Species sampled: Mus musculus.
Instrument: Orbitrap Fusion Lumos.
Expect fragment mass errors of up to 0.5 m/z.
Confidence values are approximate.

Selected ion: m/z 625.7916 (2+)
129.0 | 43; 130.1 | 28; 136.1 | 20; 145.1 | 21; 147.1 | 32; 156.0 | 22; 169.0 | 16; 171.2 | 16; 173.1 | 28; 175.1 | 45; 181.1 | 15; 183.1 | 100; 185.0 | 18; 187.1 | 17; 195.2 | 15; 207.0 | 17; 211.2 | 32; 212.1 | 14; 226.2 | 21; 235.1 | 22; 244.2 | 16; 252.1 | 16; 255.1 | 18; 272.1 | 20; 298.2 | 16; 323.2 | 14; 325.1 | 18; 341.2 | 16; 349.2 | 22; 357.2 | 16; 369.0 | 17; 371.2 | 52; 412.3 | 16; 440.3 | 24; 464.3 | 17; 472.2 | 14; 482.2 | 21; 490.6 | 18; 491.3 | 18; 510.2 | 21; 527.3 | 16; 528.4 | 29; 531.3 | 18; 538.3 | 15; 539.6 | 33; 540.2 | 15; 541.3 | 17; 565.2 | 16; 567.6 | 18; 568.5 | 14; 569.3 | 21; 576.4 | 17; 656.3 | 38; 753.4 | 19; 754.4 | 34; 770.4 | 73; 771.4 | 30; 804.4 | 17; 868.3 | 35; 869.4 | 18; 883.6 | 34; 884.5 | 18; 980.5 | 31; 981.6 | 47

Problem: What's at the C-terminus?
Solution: Residue: arginine (R).

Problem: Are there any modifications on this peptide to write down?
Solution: Yes, this peptide carries phosphorylation on S8.

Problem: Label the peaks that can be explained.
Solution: y(1) +R at 175.1, y(3) +PV at 371.2, y(4) +S(ph) at 538.3, y(6) +SE at 754.4, y(7) +N at 868.3, y(8) +L at 981.6, y(9)++ +P at 539.6, b(2) +AT at 173.1, y(4)-H3PO4 at 440.3, y(5)-H3PO4 at 569.3, y(6)-H3PO4 at 656.3, y(7)-H3PO4 at 770.4, y(8)-H3PO4 at 883.6, y(9)-H3PO4 at 980.5, b(3)-H2O at 252.1, a(2) at 145.1, y(7)-H3PO4 iso1 at 771.4, y(7) iso1 at 869.4, y(8)-H3PO4 iso1 at 884.5

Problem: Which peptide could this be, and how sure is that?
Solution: {"ATPLNSES(ph)PVR": "98%"}

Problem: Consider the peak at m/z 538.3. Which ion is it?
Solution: Assignment for m/z 538.3: y(4), i.e. the last 4 residues (SPVR), charge 1+.